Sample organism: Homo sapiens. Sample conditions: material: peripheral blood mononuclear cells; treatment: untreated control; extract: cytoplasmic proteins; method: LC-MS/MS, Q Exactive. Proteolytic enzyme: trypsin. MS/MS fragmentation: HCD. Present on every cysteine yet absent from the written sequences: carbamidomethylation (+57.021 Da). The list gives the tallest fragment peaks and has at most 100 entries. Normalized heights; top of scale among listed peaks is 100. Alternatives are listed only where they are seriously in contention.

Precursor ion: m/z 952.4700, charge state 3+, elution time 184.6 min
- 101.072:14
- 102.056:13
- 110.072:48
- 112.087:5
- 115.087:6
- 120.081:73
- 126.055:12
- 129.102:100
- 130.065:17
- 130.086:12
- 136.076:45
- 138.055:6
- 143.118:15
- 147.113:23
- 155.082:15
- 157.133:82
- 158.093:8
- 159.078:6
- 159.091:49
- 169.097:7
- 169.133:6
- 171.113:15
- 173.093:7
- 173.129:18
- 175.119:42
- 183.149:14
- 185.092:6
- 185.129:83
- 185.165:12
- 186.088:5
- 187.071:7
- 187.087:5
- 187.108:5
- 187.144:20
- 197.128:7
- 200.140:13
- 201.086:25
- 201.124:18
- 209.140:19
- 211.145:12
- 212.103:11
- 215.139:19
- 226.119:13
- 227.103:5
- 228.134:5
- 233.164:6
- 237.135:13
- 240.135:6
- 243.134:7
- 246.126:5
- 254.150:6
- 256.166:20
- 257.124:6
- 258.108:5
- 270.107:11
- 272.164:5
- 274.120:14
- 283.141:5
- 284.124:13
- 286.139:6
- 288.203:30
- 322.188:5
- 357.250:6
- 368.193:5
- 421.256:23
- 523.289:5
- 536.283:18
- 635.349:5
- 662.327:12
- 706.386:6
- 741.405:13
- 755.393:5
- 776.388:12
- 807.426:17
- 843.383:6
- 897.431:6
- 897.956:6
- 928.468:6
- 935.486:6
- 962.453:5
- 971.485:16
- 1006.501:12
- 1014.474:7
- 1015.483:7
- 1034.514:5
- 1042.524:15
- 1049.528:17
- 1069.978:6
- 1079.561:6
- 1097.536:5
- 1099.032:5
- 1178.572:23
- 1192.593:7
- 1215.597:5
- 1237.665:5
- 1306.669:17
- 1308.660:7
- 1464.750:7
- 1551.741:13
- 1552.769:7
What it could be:
#1 ALAESWNAAFLESSAKENQTAVDVFR as its M+1 isotope: 0.75
#2 ALAESWN(deam)AAFLESSAKENQTAVDVFR: 0.10
The 1 Da shift has two readings: isotope or deamidation.
Protein: GTP-binding protein Rheb (RHEB, Q15382) | Protein positions: 136-161 | Neutral mass: 2854.388 Da (M+1 peak)
Peak annotations (top candidate): 175.119 = y(1); 322.188 = y(2); 421.256 = y(3); 536.283 = y(4); 635.349 = y(5); 706.386 = y(6); 807.426 = y(7); 935.486 = y(8); 1049.528 = y(9); 1178.572 = y(10); 1306.669 = y(11); 1464.750 = y(13); 776.388 = y(14)²⁺; 1006.501 = y(18)²⁺; 1099.032 = y(20)²⁺; 185.129 = b(2); 256.166 = b(3); 158.093 = y(1)-NH3; 1015.483 = b(19)-H2O²⁺; 157.133 = a(2); 257.124 = internal NAA; 286.139 = internal AVD; 101.072 = imm(Q); 102.056 = imm(E); 112.087 = imm(R-NH3); 120.081 = imm(F); 159.091 = imm(W)